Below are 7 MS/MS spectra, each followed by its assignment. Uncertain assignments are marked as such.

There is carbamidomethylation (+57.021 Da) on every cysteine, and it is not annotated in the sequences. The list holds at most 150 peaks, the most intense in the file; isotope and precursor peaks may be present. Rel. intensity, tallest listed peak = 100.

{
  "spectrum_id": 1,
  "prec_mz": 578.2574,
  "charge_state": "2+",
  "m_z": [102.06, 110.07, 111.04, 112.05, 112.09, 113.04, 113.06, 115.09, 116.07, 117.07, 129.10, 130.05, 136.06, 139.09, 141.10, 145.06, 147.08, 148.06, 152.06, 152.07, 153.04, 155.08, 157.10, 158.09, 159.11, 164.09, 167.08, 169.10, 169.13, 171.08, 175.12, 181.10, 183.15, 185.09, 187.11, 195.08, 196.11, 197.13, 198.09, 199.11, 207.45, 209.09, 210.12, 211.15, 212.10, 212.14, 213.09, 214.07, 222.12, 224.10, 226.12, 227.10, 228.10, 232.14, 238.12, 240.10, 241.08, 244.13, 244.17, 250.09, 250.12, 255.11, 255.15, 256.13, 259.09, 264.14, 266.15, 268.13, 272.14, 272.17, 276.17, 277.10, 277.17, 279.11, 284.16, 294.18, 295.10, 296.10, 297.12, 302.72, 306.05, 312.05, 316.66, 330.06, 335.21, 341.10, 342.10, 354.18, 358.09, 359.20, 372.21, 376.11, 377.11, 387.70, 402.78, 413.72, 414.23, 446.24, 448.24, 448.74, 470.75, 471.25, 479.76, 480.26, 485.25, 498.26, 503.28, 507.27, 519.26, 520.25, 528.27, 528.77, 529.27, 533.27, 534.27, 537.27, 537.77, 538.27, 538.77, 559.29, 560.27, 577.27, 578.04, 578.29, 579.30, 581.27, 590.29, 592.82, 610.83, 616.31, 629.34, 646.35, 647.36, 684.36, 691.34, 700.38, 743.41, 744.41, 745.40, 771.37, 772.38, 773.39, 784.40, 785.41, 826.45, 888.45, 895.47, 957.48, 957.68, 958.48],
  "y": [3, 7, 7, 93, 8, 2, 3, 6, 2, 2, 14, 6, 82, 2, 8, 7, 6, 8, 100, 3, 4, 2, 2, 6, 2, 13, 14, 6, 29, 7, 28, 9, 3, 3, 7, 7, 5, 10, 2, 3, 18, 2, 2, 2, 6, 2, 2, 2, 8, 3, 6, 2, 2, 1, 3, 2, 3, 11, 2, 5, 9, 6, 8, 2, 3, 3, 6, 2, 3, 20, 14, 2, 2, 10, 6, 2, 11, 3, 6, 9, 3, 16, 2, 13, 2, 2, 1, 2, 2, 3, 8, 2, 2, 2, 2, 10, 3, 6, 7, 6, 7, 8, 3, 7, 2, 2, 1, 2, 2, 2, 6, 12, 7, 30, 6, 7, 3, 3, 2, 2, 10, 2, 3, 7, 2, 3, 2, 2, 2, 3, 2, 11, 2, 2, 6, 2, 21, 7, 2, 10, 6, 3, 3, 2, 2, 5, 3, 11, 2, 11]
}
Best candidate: GSST[Phospho]PLSSSPR, probable, 95%
Formula: C43H75N14O21P; Bond coverage: 8 of 10; Species: Neurospora crassa
Fragment annotation: 175.12 (y1) | 272.17 (y2) | 359.20 (y3) | 446.24 (y4) | 533.27 (y5) | 646.35 (y6) | 743.41 (y7) | 372.21 (y7^2) | 145.06 (b2) | 158.09 (y1-NH3) | 255.15 (y2-NH3) | 826.45 (y8-H3PO4) | 413.72 (y8-H3PO4^2) | 117.07 (a2) | 112.09 (R-NH3 immonium) | 414.23 (y8-H3PO4^2+i) | 534.27 (y5+i) | 647.36 (y6+i) | 744.41 (y7+i)

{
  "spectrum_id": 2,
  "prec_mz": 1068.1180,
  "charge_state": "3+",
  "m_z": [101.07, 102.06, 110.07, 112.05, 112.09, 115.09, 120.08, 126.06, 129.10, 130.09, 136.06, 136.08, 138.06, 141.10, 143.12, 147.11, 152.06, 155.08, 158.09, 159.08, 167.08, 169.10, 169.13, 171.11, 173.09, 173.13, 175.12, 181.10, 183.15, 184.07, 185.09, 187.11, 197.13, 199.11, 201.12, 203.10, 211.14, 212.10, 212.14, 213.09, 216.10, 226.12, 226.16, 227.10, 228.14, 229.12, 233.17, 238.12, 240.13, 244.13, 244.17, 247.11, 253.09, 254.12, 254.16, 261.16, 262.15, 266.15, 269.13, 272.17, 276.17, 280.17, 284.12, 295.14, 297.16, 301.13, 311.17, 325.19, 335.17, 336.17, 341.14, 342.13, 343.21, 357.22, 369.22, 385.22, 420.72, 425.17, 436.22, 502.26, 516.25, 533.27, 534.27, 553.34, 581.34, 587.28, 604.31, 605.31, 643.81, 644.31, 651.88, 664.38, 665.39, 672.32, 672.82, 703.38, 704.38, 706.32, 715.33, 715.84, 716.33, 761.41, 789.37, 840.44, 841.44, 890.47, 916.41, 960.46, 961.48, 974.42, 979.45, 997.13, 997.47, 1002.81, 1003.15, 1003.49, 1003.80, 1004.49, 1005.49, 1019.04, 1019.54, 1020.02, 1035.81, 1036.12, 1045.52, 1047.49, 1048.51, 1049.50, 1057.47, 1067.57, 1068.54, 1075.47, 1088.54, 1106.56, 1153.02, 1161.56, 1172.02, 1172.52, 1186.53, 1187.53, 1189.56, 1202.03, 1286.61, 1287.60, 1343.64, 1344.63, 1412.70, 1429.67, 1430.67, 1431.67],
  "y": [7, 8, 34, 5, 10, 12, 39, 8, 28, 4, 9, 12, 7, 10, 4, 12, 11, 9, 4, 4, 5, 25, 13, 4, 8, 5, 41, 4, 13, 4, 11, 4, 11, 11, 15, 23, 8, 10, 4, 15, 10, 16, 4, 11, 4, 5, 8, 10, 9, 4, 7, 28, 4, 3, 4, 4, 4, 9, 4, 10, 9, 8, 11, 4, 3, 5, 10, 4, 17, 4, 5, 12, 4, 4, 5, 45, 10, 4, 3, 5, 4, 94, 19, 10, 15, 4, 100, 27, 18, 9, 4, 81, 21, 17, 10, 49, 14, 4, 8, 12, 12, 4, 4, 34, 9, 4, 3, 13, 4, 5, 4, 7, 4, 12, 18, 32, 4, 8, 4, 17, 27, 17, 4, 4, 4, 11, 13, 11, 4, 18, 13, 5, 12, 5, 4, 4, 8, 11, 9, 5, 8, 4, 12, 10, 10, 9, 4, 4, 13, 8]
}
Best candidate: VERPVT[Phospho]PES[Phospho]EPDEFSGPGEYHVAPSSSR, secure, 99%
Formula: C131H198N36O54P2; Bond coverage: 16 of 27; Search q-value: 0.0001; Species: Neurospora crassa
Fragment annotation: 175.12 (y1) | 262.15 (y2) | 436.22 (y4) | 533.27 (y5) | 604.31 (y6) | 703.38 (y7) | 840.44 (y8) | 420.72 (y8^2) | 502.26 (y9^2) | 1189.56 (y11) | 1286.61 (y12) | 643.81 (y12^2) | 1343.64 (y13) | 672.32 (y13^2) | 1430.67 (y14) | 715.84 (y14^2) | 789.37 (y15^2) | 229.12 (b2) | 385.22 (b3) | 581.34 (b5) | 158.09 (y1-NH3) | 516.25 (y5-NH3) | 587.28 (y6-NH3) | 1172.02 (y22-H3PO4^2) | 664.38 (b6-H3PO4) | 890.47 (b8-H3PO4) | 1057.47 (b9-H3PO4) | 1186.53 (b10-H3PO4) | 201.12 (a2) | 357.22 (a3) | 553.34 (a5) | 141.10 (internal AP-CO) | 143.12 (internal VA-CO) | 155.08 (internal GP) | 167.08 (internal PS-H2O) | 169.10 (internal AP) | 169.13 (internal PV-CO) | 171.11 (internal VA) | 185.09 (internal PS) | 197.13 (internal PV) | 199.11 (internal PE-CO) | 212.10 (internal GPG) | 213.09 (internal PD) | 227.10 (internal PE) | 284.12 (internal PGE) | 301.13 (internal YH) | 341.14 (internal GPGE) | 342.13 (internal EPD) | 102.06 (E immonium) | 110.07 (H immonium) | 112.09 (R-NH3 immonium) | 120.08 (F immonium) | 136.08 (Y immonium) | 534.27 (y5+i) | 605.31 (y6+i) | 644.31 (y12^2+i) | 665.39 (b6-H3PO4+i) | 672.82 (y13^2+i) | 704.38 (y7+i) | 841.44 (y8+i) | 1172.52 (y22-H3PO4^2+i) | 1187.53 (b10-H3PO4+i) | 1287.60 (y12+i) | 1344.63 (y13+i) | 1431.67 (y14+i)

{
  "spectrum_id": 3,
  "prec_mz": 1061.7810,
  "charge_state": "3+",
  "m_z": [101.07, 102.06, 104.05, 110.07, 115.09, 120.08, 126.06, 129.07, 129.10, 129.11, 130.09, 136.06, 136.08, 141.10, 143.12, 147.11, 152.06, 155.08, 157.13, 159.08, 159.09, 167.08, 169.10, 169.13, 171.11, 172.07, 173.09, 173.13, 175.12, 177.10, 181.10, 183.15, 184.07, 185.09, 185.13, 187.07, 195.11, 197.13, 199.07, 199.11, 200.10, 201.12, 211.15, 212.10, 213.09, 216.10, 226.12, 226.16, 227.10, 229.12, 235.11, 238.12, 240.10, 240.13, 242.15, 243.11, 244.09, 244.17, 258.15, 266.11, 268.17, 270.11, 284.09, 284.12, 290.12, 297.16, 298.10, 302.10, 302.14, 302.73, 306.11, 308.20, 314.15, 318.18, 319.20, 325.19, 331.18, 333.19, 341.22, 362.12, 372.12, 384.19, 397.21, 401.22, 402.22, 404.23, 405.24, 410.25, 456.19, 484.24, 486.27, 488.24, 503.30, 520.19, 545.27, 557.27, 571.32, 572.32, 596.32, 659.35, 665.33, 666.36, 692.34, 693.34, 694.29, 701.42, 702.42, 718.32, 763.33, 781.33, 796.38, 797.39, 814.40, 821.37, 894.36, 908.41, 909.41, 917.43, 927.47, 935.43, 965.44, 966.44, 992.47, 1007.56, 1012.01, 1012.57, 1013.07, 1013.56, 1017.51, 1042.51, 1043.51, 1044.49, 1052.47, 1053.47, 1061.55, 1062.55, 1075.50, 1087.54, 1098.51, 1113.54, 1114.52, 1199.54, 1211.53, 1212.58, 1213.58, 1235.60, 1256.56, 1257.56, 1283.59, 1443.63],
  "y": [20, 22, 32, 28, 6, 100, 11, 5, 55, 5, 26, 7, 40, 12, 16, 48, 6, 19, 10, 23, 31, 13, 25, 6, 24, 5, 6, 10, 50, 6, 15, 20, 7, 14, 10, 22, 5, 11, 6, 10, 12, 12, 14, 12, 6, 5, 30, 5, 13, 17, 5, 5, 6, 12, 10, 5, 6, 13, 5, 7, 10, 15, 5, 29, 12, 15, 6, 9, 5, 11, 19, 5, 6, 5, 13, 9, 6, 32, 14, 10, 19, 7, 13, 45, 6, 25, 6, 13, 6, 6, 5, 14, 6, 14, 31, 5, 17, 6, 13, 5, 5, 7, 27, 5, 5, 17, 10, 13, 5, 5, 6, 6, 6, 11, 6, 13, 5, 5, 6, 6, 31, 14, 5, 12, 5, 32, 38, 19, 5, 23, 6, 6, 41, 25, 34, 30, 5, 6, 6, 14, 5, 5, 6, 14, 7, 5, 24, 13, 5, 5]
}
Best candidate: TGM[Oxidation]MT[Phospho]PGDFASLQESHEGLSTEDYVAWK, outside chance, 30%; alternatively TGMM[Oxidation]T[Phospho]PGDFASLQESHEGLSTEDYVAWK, outside chance, 25%; alternatively TGM[Oxidation]MTPGDFASLQES[Phospho]HEGLSTEDYVAWK, outside chance, 20%; alternatively TGM[Oxidation]MTPGDFAS[Phospho]LQESHEGLSTEDYVAWK, outside chance, 5%
Species: Neurospora crassa
Fragment annotation, taking the likeliest candidate: 147.11 (y1) | 333.19 (y2) | 404.23 (y3) | 666.36 (y5) | 1098.51 (y9) | 1075.50 (y19^2) | 1283.59 (y23^2) | 159.08 (b2) | 306.11 (b3) | 129.10 (y1-H2O) | 130.09 (y1-NH3) | 486.27 (y4-NH3) | 520.19 (b5-H3PO4) | 240.13 (internal GLS-H2O) | 258.15 (internal GLS) | 270.11 (internal PGD) | 101.07 (Q immonium) | 102.06 (E immonium) | 104.05 (M immonium) | 110.07 (H immonium) | 120.08 (F immonium) | 136.08 (Y immonium) | 159.09 (W immonium)
Likely co-fragmented peptide: RALS[Phospho]GESMLDAVEGEDGEGFSGSEFGSPER [z=3] - 175.12 (y1) | 401.22 (y3) | 545.27 (y5) | 692.34 (y6) | 694.29 (b6) | 908.41 (y8) | 965.44 (y9) | 1052.47 (y10) | 1199.54 (y11) | 1256.56 (y12)

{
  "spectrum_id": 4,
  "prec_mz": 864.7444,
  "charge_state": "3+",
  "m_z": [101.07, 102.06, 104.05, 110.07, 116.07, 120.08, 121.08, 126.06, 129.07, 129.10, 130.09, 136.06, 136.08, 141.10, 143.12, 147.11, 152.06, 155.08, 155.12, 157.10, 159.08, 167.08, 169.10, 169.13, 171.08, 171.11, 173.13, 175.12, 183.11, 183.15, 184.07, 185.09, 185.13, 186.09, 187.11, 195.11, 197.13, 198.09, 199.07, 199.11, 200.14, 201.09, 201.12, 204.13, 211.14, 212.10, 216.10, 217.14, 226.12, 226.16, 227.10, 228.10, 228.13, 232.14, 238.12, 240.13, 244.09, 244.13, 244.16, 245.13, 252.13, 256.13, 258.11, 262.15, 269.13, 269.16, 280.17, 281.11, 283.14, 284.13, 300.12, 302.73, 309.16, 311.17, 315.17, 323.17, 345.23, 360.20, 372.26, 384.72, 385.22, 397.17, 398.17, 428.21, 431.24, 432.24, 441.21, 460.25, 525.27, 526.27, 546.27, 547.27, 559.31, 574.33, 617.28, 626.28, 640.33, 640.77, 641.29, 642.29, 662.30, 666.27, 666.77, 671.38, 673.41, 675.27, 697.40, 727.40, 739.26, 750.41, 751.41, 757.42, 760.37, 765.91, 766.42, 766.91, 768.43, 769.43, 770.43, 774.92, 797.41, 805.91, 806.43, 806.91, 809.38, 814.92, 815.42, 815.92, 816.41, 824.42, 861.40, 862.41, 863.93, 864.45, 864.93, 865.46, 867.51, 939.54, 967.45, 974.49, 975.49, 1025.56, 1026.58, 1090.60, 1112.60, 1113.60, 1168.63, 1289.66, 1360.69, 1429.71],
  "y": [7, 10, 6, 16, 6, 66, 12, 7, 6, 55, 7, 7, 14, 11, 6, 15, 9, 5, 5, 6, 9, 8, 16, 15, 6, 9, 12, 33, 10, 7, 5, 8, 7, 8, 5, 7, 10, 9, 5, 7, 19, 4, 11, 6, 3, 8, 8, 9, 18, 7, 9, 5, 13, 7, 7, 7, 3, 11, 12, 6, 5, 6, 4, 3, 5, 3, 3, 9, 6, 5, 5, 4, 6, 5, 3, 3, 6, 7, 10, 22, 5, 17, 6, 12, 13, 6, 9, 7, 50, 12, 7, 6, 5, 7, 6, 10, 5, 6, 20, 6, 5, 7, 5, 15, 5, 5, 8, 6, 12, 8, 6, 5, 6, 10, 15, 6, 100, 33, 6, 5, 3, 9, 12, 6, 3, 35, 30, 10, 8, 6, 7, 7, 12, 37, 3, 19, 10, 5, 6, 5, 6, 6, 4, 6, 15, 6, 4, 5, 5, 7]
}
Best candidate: DKAGS[Phospho]AEPASANTSISSAVPPSDKPK, probable, 90%; alternatively DKAGSAEPAS[Phospho]ANTSISSAVPPSDKPK, outside chance, 5%
Formula: C105H175N30O44P; Bond coverage: 13 of 25; Species: Neurospora crassa
Fragment annotation, taking the likeliest candidate: 147.11 (y1) | 244.16 (y2) | 372.26 (y3) | 574.33 (y5) | 671.38 (y6) | 768.43 (y7) | 384.72 (y7^2) | 867.51 (y8) | 1025.56 (y10) | 1112.60 (y11) | 244.13 (b2) | 315.17 (b3) | 739.26 (b7) | 640.77 (b13^2) | 129.10 (y1-H2O) | 130.09 (y1-NH3) | 226.16 (y2-H2O) | 750.41 (y7-H2O) | 226.12 (b2-H2O) | 227.10 (b2-NH3) | 441.21 (b5-H3PO4) | 641.29 (b7-H3PO4) | 809.38 (b9-H3PO4) | 967.45 (b11-H3PO4) | 675.27 (b14-H2O^2) | 238.12 (internal PAS-H2O) | 256.13 (internal PAS) | 300.12 (internal PSD) | 397.17 (internal PPSD) | 428.21 (internal PSDK) | 525.27 (internal PPSDK) | 102.06 (E immonium) | 385.22 (y7^2+i) | 398.17 (internal PPSD+i) | 526.27 (internal PPSDK+i) | 642.29 (b7-H3PO4+i) | 751.41 (y7-H2O+i) | 769.43 (y7+i) | 770.43 (y7+2i) | 1113.60 (y11+i)

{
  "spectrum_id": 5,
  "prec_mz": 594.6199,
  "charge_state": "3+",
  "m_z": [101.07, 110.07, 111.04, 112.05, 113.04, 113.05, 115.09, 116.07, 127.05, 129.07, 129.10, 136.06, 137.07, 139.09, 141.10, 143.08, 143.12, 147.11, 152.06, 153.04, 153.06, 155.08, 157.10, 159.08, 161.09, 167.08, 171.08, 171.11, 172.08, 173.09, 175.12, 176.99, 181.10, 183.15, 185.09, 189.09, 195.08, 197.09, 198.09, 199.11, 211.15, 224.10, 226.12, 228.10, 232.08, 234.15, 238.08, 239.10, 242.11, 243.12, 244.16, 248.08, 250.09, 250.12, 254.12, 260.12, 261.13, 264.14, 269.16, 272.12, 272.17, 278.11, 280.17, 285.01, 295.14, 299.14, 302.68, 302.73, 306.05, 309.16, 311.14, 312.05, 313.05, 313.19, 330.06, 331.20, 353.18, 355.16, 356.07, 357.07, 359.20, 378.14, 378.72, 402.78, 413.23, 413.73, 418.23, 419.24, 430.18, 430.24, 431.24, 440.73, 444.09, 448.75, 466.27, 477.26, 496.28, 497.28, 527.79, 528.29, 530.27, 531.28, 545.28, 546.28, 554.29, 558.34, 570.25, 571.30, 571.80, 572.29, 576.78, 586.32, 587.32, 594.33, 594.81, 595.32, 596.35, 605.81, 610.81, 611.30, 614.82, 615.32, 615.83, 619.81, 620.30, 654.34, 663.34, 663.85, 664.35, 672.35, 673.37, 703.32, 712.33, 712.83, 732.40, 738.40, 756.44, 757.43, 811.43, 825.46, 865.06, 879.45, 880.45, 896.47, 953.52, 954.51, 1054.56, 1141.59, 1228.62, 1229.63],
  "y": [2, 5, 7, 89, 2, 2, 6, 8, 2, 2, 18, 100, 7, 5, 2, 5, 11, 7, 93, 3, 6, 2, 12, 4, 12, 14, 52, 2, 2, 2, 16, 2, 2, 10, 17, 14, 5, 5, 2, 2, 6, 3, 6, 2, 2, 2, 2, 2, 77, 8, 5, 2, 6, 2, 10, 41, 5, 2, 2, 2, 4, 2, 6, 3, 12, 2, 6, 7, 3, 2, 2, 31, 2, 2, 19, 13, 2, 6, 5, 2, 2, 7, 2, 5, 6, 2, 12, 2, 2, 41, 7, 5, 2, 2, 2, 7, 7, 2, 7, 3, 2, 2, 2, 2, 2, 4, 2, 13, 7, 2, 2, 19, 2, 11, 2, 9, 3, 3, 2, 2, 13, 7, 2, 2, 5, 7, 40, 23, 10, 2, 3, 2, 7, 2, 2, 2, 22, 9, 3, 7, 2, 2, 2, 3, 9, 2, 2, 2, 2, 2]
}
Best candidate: TSAVPSSTGAS[Phospho]PTKPSAR, secure, 99%
Formula: C70H121N22O30P; Bond coverage: 9 of 17; Species: Neurospora crassa
Fragment annotation: 175.12 (y1) | 430.24 (y4) | 558.34 (y5) | 756.44 (y7) | 378.72 (y7^2) | 576.78 (y11^2) | 620.30 (y12^2) | 712.33 (y14^2) | 189.09 (b2) | 260.12 (b3) | 359.20 (b4) | 825.46 (y8-H3PO4) | 413.23 (y8-H3PO4^2) | 448.75 (y9-H3PO4^2) | 953.52 (y10-H3PO4) | 477.26 (y10-H3PO4^2) | 1054.56 (y11-H3PO4) | 527.79 (y11-H3PO4^2) | 1141.59 (y12-H3PO4) | 571.30 (y12-H3PO4^2) | 1228.62 (y13-H3PO4) | 614.82 (y13-H3PO4^2) | 663.34 (y14-H3PO4^2) | 703.32 (y14-H2O^2) | 171.08 (b2-H2O) | 242.11 (b3-H2O) | 161.09 (a2) | 331.20 (a4) | 254.12 (internal PSS-H2O) | 272.12 (internal PSS) | 313.19 (internal KPS) | 172.08 (b2-H2O+i) | 243.12 (b3-H2O+i) | 261.13 (b3+i) | 431.24 (y4+i) | 528.29 (y11-H3PO4^2+i) | 571.80 (y12-H3PO4^2+i) | 615.32 (y13-H3PO4^2+i) | 663.85 (y14-H3PO4^2+i) | 664.35 (y14-H3PO4^2+2i) | 1229.63 (y13-H3PO4+i)

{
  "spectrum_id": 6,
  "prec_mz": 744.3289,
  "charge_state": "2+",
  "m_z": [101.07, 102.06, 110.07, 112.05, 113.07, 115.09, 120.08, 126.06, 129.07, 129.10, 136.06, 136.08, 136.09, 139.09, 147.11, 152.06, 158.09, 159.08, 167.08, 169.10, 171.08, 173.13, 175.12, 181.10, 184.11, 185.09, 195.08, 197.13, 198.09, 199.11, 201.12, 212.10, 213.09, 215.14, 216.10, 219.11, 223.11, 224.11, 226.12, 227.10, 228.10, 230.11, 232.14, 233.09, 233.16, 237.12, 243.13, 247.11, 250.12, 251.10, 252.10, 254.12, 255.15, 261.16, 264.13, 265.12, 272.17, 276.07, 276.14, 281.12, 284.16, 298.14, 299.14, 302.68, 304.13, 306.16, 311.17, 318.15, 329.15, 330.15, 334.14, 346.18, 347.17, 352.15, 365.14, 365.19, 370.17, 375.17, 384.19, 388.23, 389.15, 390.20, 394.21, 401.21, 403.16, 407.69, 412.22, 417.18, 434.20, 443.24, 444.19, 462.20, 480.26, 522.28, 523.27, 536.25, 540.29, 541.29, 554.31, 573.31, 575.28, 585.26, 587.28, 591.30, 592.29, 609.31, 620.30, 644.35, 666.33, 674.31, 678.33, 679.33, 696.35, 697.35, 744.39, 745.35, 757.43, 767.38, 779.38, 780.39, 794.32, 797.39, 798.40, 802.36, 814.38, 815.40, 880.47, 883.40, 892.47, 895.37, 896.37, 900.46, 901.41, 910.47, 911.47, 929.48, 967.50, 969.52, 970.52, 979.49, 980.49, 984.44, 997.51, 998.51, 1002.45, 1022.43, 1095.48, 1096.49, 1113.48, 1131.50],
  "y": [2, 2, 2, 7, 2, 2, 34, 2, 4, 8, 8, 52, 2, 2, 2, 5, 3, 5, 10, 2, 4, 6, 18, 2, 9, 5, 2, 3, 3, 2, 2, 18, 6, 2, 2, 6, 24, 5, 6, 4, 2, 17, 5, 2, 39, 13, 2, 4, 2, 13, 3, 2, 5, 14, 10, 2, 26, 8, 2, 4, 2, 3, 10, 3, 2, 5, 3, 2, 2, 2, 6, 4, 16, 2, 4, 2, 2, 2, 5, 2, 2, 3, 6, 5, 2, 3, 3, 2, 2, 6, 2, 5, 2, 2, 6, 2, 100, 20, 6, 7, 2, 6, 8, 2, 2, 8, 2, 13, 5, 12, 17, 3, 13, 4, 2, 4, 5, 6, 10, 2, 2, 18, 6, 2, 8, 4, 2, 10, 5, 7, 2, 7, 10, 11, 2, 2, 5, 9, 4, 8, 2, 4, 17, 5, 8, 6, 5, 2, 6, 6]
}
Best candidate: AGTYSLTSS[Phospho]PPNGR, probable, 90%; alternatively AGTYSLTS[Phospho]SPPNGR, outside chance, 5%
Formula: C59H95N18O25P; Bond coverage: 9 of 13; Species: Neurospora crassa
Fragment annotation, taking the likeliest candidate: 175.12 (y1) | 232.14 (y2) | 443.24 (y4) | 540.29 (y5) | 794.32 (y7) | 895.37 (y8) | 1095.48 (y10) | 129.07 (b2) | 230.11 (b3) | 158.09 (y1-NH3) | 329.15 (y3-NH3) | 523.27 (y5-NH3) | 609.31 (y6-H3PO4) | 696.35 (y7-H3PO4) | 389.15 (y7-NH3^2) | 797.39 (y8-H3PO4) | 910.47 (y9-H3PO4) | 997.51 (y10-H3PO4) | 212.10 (b3-H2O) | 375.17 (b4-H2O) | 462.20 (b5-H2O) | 575.28 (b6-H2O) | 101.07 (a2) | 136.08 (Y immonium) | 541.29 (y5+i) | 697.35 (y7-H3PO4+i) | 798.40 (y8-H3PO4+i) | 896.37 (y8+i) | 911.47 (y9-H3PO4+i) | 998.51 (y10-H3PO4+i) | 1096.49 (y10+i)

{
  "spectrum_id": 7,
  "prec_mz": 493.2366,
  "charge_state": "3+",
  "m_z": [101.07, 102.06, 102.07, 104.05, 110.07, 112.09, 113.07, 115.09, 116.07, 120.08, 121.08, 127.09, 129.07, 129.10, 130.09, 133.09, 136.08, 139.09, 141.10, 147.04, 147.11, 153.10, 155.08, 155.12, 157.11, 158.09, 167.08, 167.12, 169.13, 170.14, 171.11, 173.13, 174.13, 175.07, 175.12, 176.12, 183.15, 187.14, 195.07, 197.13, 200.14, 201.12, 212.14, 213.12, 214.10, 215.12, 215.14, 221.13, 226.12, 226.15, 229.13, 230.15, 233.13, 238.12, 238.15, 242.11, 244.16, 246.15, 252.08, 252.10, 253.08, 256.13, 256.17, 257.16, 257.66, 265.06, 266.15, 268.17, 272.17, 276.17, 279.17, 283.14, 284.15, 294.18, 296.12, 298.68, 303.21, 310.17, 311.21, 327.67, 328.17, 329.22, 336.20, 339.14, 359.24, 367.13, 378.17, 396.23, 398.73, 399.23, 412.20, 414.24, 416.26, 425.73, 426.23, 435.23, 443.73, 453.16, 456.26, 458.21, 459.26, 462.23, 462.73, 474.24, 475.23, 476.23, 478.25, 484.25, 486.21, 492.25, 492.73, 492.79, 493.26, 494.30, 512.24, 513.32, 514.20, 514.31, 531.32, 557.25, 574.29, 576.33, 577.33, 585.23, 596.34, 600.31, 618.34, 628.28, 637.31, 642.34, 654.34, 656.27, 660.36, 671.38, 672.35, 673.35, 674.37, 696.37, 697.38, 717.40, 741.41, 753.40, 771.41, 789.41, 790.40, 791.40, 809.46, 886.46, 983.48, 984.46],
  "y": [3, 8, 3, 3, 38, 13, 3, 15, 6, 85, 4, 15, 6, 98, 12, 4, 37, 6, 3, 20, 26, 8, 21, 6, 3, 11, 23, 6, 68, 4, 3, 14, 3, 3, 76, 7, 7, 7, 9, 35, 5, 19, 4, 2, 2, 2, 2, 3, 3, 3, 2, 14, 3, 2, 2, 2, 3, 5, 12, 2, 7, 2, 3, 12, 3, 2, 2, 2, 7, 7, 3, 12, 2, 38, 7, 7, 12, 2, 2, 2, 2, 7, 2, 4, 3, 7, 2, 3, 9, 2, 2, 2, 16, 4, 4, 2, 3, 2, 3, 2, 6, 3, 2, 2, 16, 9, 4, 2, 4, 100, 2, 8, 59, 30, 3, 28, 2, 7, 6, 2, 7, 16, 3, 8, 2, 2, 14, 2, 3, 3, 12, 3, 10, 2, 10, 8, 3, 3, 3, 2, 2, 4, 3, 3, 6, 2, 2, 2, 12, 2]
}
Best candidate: DGGHFAAKT[Phospho]PGLAR, secure, 99%
Formula: C61H97N20O21P; Bond coverage: 9 of 13; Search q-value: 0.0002; Species: Neurospora crassa
Fragment annotation: 175.12 (y1) | 246.15 (y2) | 359.24 (y3) | 416.26 (y4) | 513.32 (y5) | 257.16 (y5^2) | 367.13 (b4) | 514.20 (b5) | 585.23 (b6) | 656.27 (b7) | 157.11 (y1-H2O) | 158.09 (y1-NH3) | 229.13 (y2-NH3) | 596.34 (y6-H3PO4) | 298.68 (y6-H3PO4^2) | 474.24 (y9-NH3^2) | 339.14 (a4) | 486.21 (a5) | 628.28 (a7) | 110.07 (H immonium) | 112.09 (R-NH3 immonium) | 120.08 (F immonium) | 121.08 (F immonium+i) | 176.12 (y1+i) | 257.66 (y5^2+i)

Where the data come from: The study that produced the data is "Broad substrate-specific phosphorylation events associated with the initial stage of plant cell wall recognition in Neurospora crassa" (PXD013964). The biological material was derived from Neurospora crassa. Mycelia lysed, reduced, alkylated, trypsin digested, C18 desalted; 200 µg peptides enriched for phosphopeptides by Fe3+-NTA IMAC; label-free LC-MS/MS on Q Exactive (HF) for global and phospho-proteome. The proteins were cleaved with trypsin.